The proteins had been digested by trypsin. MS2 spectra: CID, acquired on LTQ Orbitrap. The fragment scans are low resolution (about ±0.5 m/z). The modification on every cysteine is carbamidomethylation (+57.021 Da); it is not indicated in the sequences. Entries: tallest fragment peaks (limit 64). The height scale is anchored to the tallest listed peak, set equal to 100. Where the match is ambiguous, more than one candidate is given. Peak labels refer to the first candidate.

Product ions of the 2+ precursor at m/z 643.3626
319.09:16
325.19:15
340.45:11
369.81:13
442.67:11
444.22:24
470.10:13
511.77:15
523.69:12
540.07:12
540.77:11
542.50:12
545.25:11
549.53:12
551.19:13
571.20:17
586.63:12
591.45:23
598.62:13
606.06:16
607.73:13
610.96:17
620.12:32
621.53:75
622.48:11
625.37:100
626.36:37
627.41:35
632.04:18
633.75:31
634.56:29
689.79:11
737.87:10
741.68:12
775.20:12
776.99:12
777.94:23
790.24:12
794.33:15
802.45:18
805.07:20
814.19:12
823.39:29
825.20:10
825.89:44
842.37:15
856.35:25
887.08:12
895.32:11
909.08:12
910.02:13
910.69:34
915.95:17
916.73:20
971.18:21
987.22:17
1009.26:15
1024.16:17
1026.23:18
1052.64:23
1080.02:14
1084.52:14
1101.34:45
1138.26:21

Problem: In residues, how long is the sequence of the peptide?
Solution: Residue count: 13.

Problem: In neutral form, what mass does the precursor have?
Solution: 1284.711 Da, calculated as (m/z − 1.00728) × 2.

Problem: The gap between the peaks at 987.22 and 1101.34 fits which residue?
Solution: Observed 114.12, residue mass 114.04, matched to asparagine (N).

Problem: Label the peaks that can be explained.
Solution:
545.25: y5
632.04: y6 +S
987.22: y10
1101.34: y11 +N
551.19: y11++
586.63: y12++ +A
369.81: b4
1026.23: b11
1009.26: b11-NH3

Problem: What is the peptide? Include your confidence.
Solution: IANANGLSVADLK
Match probability: 99%